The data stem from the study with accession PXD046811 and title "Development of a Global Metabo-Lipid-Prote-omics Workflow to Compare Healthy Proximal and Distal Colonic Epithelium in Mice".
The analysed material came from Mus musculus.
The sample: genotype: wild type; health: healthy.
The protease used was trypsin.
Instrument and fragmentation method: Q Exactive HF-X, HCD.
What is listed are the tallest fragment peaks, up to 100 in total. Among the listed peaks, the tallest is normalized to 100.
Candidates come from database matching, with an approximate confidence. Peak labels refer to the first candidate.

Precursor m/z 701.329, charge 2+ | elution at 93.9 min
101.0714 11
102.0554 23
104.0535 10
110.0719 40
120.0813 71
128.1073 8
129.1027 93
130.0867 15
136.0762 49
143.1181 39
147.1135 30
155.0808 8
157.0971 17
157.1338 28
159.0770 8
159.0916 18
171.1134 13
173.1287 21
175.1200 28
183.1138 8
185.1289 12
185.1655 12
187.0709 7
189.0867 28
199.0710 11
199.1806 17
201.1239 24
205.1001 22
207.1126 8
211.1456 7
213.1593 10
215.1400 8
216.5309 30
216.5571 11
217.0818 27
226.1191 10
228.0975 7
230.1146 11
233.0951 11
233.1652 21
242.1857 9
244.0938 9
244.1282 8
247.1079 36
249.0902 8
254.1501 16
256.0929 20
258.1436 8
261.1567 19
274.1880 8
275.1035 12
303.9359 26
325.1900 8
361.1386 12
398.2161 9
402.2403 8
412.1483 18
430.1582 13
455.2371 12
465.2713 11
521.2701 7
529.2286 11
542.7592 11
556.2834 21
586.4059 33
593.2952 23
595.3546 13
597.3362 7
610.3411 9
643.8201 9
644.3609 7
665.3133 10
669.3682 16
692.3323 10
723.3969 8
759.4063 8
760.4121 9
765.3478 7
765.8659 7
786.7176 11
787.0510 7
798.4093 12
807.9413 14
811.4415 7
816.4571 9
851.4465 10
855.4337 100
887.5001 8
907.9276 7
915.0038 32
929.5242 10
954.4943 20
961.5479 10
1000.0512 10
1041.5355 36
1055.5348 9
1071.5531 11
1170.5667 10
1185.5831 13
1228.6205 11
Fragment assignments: 147.1135 y1 +K | 261.1567 y2 +N | 398.2161 y3 +H | 455.2371 y4 +G | 556.2834 y5 +T | 669.3682 y6 +I | 798.4093 y7 +E | 855.4337 y8 +G | 954.4943 y9 +V | 1041.5355 y10 +S | 521.2701 y10++ | 1185.5831 y12 +GS | 593.2952 y12++ | 643.8201 y13++ +T | 217.0818 b2 +DT | 361.1386 b4 +GS | 129.1027 y1-H2O | 130.0867 y1-NH3 | 244.1282 y2-NH3 | 199.0710 b2-H2O | 256.0929 b3-H2O | 430.1582 b5-H2O | 529.2286 b6-H2O | 189.0867 a2 | 692.3323 parent-H2O++ | 102.0554 immonium E | 110.0719 immonium H
Peptide call: DTGSSVGEITGHNK
Estimated confidence: fairly confident
Also possible: n/a
Monoisotopic mass: 1400.6532 Da
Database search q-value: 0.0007
Peptide ends: one end was not made by the enzyme